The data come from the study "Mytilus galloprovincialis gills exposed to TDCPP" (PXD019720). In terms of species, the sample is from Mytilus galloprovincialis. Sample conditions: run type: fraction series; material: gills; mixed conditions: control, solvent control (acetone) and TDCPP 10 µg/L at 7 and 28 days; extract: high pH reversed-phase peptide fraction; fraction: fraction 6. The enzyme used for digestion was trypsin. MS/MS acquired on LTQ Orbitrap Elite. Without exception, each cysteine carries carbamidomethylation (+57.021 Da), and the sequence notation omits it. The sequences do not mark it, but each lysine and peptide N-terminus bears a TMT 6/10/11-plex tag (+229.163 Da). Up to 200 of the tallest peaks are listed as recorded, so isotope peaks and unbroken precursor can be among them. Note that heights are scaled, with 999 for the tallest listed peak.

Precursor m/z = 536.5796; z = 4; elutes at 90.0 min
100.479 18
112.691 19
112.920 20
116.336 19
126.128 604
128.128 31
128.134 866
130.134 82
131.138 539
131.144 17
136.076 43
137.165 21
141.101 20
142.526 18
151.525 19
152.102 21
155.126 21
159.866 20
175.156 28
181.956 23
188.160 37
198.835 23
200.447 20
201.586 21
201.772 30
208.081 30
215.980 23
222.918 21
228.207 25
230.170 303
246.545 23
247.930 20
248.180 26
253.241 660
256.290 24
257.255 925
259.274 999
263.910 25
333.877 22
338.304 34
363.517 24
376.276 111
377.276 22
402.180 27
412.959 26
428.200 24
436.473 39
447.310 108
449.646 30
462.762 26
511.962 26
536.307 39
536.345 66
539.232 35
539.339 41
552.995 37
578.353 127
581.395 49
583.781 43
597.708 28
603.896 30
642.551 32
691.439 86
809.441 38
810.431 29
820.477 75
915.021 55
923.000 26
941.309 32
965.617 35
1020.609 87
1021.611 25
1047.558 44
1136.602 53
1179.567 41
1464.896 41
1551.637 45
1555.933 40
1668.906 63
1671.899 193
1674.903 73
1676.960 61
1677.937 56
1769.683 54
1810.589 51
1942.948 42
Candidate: TKYDKELMAK
Posterior probability: 0.90
Mods: only the fixed ones; Monoisotopic mass: 2142.2894 Da; Precursor error: -0.0 ppm; Explained intensity: 37%; Backbone bonds with an ion: 5 of 9; Neutral mass: 2142.289 Da; Residues the ladder does not order: T1-K5
Peak assignments: 376.28 (y1); 447.31 (y2); 578.35 (y3); 691.44 (y4); 820.48 (y5); 136.08 (Y immonium); 230.17 (whole tag); 126.13 (tag reporter); 128.13 (tag reporter); 128.13 (tag reporter); 130.13 (tag reporter); 131.14 (tag reporter); 131.14 (tag reporter); 377.28 (y1 M+1)